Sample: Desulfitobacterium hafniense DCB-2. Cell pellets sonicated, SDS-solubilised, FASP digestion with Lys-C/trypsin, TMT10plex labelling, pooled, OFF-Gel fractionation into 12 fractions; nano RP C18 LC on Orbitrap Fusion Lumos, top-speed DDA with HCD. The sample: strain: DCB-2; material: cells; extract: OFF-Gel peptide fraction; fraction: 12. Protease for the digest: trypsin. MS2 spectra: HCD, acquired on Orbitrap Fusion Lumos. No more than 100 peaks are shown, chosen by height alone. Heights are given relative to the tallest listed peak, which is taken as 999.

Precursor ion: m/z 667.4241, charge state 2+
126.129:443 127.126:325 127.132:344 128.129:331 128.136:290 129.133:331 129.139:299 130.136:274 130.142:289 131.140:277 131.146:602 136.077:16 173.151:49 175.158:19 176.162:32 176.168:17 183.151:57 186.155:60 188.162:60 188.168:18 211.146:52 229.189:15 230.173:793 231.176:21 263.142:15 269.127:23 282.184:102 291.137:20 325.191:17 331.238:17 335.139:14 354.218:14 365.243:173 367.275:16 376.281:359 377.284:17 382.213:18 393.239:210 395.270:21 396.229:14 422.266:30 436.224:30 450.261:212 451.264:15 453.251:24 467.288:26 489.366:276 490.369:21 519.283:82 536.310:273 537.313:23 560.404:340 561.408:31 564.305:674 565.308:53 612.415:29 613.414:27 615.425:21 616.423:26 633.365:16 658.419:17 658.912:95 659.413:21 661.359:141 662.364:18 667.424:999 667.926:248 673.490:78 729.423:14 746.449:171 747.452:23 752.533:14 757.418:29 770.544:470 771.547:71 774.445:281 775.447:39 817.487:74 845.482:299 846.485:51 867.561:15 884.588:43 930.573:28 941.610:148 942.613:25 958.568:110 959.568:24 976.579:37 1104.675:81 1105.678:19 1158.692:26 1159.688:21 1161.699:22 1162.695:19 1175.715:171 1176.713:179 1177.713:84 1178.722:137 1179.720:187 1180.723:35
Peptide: [TMT6plex]-YGNPLALK[TMT6plex], probability 99%
Modifications: a TMT 6/10/11-plex tag on the N-terminus and a TMT 6/10/11-plex tag on K8; Chemical formula: C57[13C]8H106N12[15N]2O15; Theoretical neutral mass: 1332.8171 Da; Bonds covered: 7 of 7; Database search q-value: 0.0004; Protein match: Cysteine-rich domain-containing protein (Dhaf_2911, B8FYL1); Taxon: Desulfitobacterium hafniense; Stretches of unproven order: none
Identified fragments: 376.281 -> y1, 489.366 -> y2, 560.404 -> y3, 673.490 -> y4, 770.544 -> y5, 884.588 -> y6, 941.610 -> y7, 393.239 -> b1, 450.261 -> b2, 564.305 -> b3, 661.359 -> b4, 774.445 -> b5, 845.482 -> b6, 958.568 -> b7, 867.561 -> y6-NH3, 757.418 -> b5-NH3, 365.243 -> a1, 422.266 -> a2, 536.310 -> a3, 633.365 -> a4, 746.449 -> a5, 817.487 -> a6, 930.573 -> a7, 658.419 -> precursor-H2O^2, 658.912 -> precursor-NH3^2, 667.424 -> precursor^2, 183.151 -> int PL-CO, 211.146 -> int PL, 269.127 -> int GNP, 282.184 -> int PLA, 325.191 -> int NPL, 382.213 -> int GNPL, 395.270 -> int PLAL, 396.229 -> int NPLA, 136.077 -> imm. Y, 230.173 -> tag ion, 126.129 -> reporter ion, 127.126 -> reporter ion, 127.132 -> reporter ion, 128.129 -> reporter ion, 128.136 -> reporter ion, 129.133 -> reporter ion, 129.139 -> reporter ion, 130.136 -> reporter ion, 130.142 -> reporter ion, 131.140 -> reporter ion, 131.146 -> reporter ion, 231.176 -> tag ion 13C, 377.284 -> y1 13C, 451.264 -> b2 13C, 490.369 -> y2 13C, 537.313 -> a3 13C, 561.408 -> y3 13C, 565.308 -> b3 13C, 659.413 -> precursor-NH3^2 13C, 662.364 -> b4 13C, 667.926 -> precursor^2 13C, 747.452 -> a5 13C, 771.547 -> y5 13C, 775.447 -> b5 13C, 846.485 -> b6 13C, 942.613 -> y7 13C, 959.568 -> b7 13C